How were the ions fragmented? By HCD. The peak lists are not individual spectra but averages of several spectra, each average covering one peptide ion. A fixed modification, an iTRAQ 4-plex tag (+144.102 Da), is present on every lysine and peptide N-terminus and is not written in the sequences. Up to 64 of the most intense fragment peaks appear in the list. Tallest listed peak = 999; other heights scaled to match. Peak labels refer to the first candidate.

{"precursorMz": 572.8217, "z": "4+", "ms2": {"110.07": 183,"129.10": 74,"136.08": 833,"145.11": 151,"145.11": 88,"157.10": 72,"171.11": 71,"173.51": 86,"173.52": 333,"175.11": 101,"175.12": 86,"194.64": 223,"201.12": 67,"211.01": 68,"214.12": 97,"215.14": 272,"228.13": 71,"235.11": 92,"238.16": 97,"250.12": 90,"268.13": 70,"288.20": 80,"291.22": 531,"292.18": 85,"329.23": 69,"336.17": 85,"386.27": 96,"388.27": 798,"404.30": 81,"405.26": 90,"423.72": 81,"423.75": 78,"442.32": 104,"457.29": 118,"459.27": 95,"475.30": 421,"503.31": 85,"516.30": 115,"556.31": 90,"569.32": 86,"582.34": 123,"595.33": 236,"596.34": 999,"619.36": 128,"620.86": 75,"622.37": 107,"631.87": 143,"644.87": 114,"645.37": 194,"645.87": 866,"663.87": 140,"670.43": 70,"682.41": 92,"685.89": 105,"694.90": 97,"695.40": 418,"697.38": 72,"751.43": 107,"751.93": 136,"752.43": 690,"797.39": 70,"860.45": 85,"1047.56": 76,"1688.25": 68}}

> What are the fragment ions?
136.08 (imm Y) | 145.11 (cleaved tag) | 194.64 (y2(2+)) | 214.12 (int(VN)) | 235.11 (int(FS)) | 238.16 (y3(2+)) | 291.22 (y1) | 292.18 (b1) | 388.27 (y2) | 405.26 (b2) | 457.29 (y3-18) | 475.30 (y3) | 503.31 (b6(2+)) | 596.34 (b8(2+)) | 619.36 (b4) | 622.37 (y4) | 645.87 (b9(2+)) | 695.40 (b10(2+)) | 752.43 (b11(2+))

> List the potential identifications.
FLVDKNGEVVNYFSPK
Reliability: secure, 99%
Other contenders: nothing close

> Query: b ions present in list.
b1, b2, b4, b6, b8, b9, b10 and b11.

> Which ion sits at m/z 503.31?
The peak at m/z 503.31 comes from b6(2+), that is, the first 6 residues (FLVDKN), charge 2+.